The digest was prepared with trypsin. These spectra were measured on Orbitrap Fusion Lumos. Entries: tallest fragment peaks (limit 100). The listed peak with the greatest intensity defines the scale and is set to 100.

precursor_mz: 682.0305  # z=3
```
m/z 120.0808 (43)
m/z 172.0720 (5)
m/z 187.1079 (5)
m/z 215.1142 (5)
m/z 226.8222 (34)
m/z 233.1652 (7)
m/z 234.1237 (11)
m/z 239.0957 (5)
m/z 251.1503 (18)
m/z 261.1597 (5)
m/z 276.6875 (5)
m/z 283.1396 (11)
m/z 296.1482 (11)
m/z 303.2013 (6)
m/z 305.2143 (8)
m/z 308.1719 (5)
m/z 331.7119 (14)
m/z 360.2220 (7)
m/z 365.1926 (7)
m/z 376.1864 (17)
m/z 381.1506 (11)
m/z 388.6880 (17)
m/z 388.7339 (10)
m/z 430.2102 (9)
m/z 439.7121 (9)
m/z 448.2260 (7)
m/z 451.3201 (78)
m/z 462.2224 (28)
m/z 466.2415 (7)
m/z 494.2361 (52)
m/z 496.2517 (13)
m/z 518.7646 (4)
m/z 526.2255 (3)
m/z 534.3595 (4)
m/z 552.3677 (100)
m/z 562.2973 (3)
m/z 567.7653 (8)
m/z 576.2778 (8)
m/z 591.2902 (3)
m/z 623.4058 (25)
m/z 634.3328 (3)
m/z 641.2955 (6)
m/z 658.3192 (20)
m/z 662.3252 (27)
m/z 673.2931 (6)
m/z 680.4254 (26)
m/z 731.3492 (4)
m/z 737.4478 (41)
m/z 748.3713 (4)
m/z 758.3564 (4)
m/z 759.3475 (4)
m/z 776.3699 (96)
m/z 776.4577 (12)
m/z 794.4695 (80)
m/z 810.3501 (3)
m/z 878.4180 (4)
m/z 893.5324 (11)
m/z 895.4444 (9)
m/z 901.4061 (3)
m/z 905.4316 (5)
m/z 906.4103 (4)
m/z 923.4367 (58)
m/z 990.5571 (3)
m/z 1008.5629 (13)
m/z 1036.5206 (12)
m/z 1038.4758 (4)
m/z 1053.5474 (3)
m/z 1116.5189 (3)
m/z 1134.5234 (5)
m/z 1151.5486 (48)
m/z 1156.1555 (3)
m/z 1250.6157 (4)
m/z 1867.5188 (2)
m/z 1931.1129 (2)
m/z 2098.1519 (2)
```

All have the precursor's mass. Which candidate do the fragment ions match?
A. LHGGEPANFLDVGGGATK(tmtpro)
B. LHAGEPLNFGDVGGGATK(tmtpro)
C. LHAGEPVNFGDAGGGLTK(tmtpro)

Selected: A, LHGGEPANFLDVGGGATK(tmtpro).

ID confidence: near certain
Fragment annotation: 120.08 imm. F; 172.07 internal-GGG; 233.17 internal-FL-CO; 251.15 b2; 261.16 internal-FL; 276.69 y2++; 283.14 internal-PAN; 296.15 b6++; 303.20 y3-H2O++; 305.21 intact tag; 308.17 b3; 331.71 y4-H2O++; 360.22 y5-H2O++; 365.19 b4; 376.19 internal-FLD; 381.15 internal-HGGE; 388.69 b8++; 388.73 y6-H2O++; 430.21 internal-PANF; 451.32 y1; 462.22 b9++; 466.24 a5; 494.24 b5; 518.76 b10++; 534.36 y2-H2O; 552.37 y2; 567.77 b11-NH3++; 576.28 b11++; 591.29 b6; 623.41 y3; 634.33 a7; 658.32 internal-PANFLD; 662.33 b7; 680.43 y4; 737.45 y5; 748.37 a8; 758.36 b8-H2O; 759.35 b8-NH3; 776.37 b8; 776.46 y6-H2O; 794.47 y6; 893.53 y7; 895.44 a9; 905.43 b9-H2O; 906.41 b9-NH3; 923.44 b9; 990.56 y8-H2O; 1008.56 y8; 1036.52 b10; 1134.52 b11-NH3; 1151.55 b11; 1250.62 b12